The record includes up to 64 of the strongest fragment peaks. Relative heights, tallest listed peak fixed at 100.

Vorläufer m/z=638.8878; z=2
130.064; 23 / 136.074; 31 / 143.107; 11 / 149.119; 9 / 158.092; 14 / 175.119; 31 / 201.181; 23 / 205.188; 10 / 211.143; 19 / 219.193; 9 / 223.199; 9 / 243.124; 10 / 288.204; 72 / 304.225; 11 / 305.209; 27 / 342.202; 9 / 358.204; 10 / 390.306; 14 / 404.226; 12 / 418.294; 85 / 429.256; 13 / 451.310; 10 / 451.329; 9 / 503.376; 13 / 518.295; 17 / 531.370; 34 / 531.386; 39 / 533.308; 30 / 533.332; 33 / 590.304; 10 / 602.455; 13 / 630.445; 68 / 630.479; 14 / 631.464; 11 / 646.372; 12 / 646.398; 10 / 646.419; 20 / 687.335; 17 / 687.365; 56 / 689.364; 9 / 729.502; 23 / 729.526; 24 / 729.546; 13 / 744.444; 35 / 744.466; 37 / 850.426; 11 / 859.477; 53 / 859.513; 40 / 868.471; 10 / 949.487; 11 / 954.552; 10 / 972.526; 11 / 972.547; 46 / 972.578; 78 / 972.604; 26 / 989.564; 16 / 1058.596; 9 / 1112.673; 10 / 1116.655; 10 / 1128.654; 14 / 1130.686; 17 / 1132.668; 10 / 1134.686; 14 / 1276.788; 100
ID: (+304.21)-IDILTELR (prob. 0.98)
Mods: an iTRAQ 8-plex tag on the N-terminus
Precursor error: -7.4 ppm
Matched intensity: 33%
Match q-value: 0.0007
Protein: Kinesin-like protein (KIF2A, A0ABI7YBP7)
Position in protein: 709-716
Taxon: Felis catus
Order not shown by the fragments: T5-E6
Interpreted peaks: 175.119: y1; 288.204: y2; 518.295: y4; 744.466: y6; 859.477: y7; 418.294: b1; 533.332: b2; 646.398: b3; 989.564: b6; 158.092: y1-NH3; 390.306: a1; 1276.788: prec; 342.202: int(DIL)

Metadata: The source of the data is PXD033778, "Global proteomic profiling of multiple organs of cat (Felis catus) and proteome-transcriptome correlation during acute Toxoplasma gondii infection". Sample species: Felis catus. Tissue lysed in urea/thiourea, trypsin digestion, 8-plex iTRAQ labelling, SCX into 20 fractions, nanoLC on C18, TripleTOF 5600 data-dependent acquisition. Recorded for this sample: time: 7 days post-infection. The proteins were cleaved with trypsin. Instrument of acquisition: TripleTOF 5600.